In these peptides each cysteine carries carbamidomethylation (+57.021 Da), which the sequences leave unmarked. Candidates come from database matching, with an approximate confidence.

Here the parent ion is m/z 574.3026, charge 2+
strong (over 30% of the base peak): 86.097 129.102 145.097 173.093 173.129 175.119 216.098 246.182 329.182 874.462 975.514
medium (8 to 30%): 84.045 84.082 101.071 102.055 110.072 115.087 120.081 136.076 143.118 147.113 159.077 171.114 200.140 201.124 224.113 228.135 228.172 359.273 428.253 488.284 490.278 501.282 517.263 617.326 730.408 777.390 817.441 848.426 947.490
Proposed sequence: TATGSLEELAR (0.99)
Modified residues: none | Calculated mass: 1146.5881 Da | Bond coverage: 7 of 10 | Protein: Lipoprotein (OGH68_09765, A0ABY6I707) | Position in protein: 65-75 | Taxon: Streptomyces peucetius | Measured neutral mass: 1146.591 Da | Order taken from the database: T1-A2, E8-A10
Marked peaks: Imm-E-H2O (84.045) | Imm-L/I (86.097) | Imm-E (102.055) | a2 (145.097) | b2 (173.093) | y1 (175.119) | y4 (488.284) | y5 (617.326) | y6 (730.408) | y7 (817.441) | y8 (874.462) | y9 (975.514)

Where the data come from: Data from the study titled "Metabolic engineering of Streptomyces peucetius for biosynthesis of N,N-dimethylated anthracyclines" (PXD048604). Organism of origin: Streptomyces peucetius subsp. caesius. Cleaved with trypsin. How were the spectra acquired? On Q Exactive HF, using HCD.